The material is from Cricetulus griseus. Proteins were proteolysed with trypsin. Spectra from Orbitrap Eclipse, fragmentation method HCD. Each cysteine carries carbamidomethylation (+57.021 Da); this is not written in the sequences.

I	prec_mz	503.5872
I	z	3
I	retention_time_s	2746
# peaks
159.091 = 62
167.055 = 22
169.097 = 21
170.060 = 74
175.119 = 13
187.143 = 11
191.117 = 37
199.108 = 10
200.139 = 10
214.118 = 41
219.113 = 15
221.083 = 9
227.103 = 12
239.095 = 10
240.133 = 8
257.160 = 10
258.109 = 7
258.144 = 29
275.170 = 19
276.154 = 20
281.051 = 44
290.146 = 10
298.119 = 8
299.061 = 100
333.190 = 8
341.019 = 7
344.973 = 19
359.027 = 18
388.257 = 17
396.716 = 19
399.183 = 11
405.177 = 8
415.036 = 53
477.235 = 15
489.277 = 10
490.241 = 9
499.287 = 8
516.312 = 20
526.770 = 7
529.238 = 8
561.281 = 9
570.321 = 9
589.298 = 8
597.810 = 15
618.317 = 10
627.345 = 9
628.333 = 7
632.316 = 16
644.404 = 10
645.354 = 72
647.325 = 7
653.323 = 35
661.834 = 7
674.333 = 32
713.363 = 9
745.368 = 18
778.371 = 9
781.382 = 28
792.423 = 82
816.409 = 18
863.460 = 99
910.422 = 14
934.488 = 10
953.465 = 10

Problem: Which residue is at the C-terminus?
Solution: Lysine (K).

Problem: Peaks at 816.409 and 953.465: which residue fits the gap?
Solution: The match is histidine (H): gap 137.056, residue mass 137.059.

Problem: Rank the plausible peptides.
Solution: WQAAVHAAPSVDEK
Certainty: 99%

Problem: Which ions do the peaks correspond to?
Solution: 159.091 (immonium W), 653.323 (y13-NH3^2), 674.333 (y6), 258.144 (y2-H2O), 276.154 (y2), 745.368 (y7), 816.409 (y8), 597.810 (y12^2), 477.235 (y9^2), 399.183 (internal PSVD), 953.465 (y9), 240.133 (internal AAP), 298.119 (b2-NH3), 589.298 (y12-NH3^2), 661.834 (y13^2), 526.770 (y10^2)
Probably mixed in: AAAFEQLQK, 2+, precursor 503.27. Ions: 214.118 (b3), 275.170 (y2), 388.257 (y3), 516.312 (y4), 645.354 (y5), 792.423 (y6), 863.460 (y7)